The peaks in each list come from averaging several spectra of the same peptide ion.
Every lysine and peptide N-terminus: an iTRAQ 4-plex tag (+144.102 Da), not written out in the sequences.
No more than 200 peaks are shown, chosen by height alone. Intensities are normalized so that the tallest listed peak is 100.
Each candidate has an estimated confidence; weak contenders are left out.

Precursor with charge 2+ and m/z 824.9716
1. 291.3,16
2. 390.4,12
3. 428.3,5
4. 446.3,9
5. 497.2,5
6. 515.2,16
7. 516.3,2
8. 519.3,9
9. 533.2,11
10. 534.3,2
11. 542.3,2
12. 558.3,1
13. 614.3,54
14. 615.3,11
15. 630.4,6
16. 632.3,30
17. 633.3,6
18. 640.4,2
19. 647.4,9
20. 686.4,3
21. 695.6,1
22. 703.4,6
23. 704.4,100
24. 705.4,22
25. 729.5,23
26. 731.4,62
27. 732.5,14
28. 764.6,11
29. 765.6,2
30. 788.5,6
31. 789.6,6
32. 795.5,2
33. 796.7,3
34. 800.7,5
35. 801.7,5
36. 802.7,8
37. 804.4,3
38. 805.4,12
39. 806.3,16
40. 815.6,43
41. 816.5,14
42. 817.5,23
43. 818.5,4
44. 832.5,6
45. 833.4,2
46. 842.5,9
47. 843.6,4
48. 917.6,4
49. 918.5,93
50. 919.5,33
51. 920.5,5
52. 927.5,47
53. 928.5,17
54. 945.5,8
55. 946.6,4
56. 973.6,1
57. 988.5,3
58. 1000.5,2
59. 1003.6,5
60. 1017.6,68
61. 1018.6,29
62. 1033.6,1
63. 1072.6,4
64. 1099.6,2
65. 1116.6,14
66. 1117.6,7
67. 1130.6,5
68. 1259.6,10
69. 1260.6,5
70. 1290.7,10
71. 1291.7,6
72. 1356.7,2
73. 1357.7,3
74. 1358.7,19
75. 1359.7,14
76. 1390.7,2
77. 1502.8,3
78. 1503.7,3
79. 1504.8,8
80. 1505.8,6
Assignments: 291.3 y1, 390.4 y2, 428.3 b3-H2O, 446.3 b3, 515.2 b4-H2O, 516.3 b4-H2O iso1, 519.3 y3, 533.2 b4, 534.3 b4 iso1, 614.3 b5-H2O, 615.3 b5-H2O iso1, 630.4 y4-NH3, 632.3 b5, 633.3 b5 iso1, 647.4 y4, 703.4 a6, 704.4 y5, 705.4 y5 iso1, 731.4 b6, 732.5 b6 iso1, 815.6 p-H2O++, 817.5 y6, 818.5 y6 iso1, 832.5 b7, 833.4 b7 iso1, 917.6 a8, 918.5 y7, 919.5 y7 iso1, 927.5 b8-H2O, 928.5 b8-H2O iso1, 945.5 b8, 946.6 b8 iso1, 1000.5 y8-NH3, 1017.6 y8, 1018.6 y8 iso1, 1099.6 y9-NH3, 1116.6 y9, 1117.6 y9 iso1, 1130.6 b10, 1259.6 b11, 1260.6 b11 iso1, 1290.7 y11, 1291.7 y11 iso1, 1358.7 b12, 1359.7 b12 iso1
Sequences that fit:
1. DVSSVVTIGQEVK [0.99]
Calculated mass: 1647.9287 Da
Organism: Arabidopsis thaliana
Stretches of unproven order: D1-V2

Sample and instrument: The biological material was derived from Arabidopsis thaliana. The fragments were produced by CID. Expect fragment mass errors of up to 0.5 m/z.